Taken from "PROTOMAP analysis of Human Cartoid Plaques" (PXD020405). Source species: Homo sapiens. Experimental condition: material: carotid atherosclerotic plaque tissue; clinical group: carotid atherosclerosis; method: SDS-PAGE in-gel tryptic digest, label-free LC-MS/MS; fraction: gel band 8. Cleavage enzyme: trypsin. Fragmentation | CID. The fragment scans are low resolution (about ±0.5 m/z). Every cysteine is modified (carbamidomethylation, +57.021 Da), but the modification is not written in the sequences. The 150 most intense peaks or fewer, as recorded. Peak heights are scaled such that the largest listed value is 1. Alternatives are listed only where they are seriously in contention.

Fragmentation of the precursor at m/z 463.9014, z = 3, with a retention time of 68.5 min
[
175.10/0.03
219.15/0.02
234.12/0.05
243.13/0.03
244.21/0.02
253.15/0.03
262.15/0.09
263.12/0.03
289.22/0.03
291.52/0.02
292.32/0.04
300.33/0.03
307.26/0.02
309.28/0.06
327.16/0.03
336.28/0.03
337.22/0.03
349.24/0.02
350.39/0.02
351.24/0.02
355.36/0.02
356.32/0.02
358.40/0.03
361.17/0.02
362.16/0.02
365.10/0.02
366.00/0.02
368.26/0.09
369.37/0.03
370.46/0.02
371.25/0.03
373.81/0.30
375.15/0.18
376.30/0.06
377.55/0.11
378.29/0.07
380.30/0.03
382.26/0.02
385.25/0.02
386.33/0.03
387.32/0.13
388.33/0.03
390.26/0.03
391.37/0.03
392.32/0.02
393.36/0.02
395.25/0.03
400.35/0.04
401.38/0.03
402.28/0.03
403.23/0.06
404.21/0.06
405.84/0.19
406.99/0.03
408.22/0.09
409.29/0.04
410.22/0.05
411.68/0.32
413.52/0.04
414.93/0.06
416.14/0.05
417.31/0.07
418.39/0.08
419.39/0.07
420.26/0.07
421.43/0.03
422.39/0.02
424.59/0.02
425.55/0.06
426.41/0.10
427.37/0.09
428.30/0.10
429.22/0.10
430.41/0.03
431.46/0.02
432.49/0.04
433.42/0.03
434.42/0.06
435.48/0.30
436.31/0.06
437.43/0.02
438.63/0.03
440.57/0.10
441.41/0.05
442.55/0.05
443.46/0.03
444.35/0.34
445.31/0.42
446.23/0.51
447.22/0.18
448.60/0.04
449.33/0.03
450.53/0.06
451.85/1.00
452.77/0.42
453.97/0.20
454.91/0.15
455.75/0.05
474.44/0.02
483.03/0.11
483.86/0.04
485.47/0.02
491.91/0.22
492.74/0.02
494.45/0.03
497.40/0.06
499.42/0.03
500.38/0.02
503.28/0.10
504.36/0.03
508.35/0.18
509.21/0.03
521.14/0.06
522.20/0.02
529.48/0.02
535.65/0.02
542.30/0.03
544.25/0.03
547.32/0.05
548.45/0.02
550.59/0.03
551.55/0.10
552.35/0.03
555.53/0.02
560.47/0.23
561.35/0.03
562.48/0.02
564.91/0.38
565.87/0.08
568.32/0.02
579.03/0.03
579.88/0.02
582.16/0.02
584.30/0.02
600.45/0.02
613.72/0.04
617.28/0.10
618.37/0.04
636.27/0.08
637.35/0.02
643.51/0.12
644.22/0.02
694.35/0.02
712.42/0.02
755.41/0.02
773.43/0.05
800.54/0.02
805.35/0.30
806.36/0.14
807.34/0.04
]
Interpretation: [+27.9949]-ELHLDHNQISR
Estimated probability: 0.85
Modifications: formylation on the N-terminus | Molecular formula: C58H92N20O20 | Calculated monoisotopic mass: 1388.6797 Da | Precursor error: +1.9 ppm | Matched intensity: 29% | Backbone bonds with an ion: 10 of 10 | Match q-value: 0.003 | Residues the ladder does not order: none
Assigned peaks: 175.10 -> y1, 262.15 -> y2, 375.15 -> y3, 503.28 -> y4, 617.28 -> y5, 377.55 -> y6++, 435.48 -> y7++, 491.91 -> y8++, 560.47 -> y9++, 373.81 -> y9+++, 411.68 -> y10+++, 408.22 -> b3, 636.27 -> b5, 387.32 -> b6++, 444.35 -> b7++, 508.35 -> b8++, 564.91 -> b9++, 376.30 -> y3 isotope, 504.36 -> y4 isotope, 618.37 -> y5 isotope, 637.35 -> b5 isotope